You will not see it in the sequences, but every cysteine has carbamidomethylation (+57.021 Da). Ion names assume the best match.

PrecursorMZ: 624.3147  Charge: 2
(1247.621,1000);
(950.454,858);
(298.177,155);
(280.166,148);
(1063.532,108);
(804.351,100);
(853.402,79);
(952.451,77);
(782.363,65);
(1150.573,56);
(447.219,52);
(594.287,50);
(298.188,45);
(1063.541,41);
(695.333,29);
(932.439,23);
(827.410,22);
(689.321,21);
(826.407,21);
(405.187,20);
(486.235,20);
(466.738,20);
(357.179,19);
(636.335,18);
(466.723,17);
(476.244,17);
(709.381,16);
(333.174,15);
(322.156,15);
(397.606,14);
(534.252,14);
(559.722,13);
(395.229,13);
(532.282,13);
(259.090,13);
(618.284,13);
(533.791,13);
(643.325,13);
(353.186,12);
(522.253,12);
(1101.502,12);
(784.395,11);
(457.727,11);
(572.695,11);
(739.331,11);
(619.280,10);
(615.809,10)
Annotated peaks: 280.166 = b3-H2O, 298.177 = b3, 333.174 = y3, 395.229 = b4, 447.219 = y4, 466.723 = y9-H2O^2, 594.287 = y5, 615.809 = parent-NH3^2, 618.284 = int PASTFN, 636.335 = b7-H2O, 695.333 = y6, 782.363 = y7, 853.402 = y8, 932.439 = y9-H2O, 950.454 = y9, 1063.541 = y10, 1150.573 = y11, 1247.621 = parent
Likeliest peptide: PSIPASTFNADK (very high, 99%)
Precursor error: -3.6 ppm; Backbone bonds with an ion: 9 of 11; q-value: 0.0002; Protein match: TonB dependent receptor (CCNA_03615, A0A0H3CDK2); Neutral mass: 1246.615 Da; Peptide ends: one end was not made by the enzyme

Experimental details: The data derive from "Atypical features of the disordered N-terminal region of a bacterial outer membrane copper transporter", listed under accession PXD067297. The sample is from Caulobacter vibrioides NA1000. Sample conditions: strain: NA1000; medium: PYE. The enzyme used for digestion was trypsin. Source instrument: timsTOF Pro.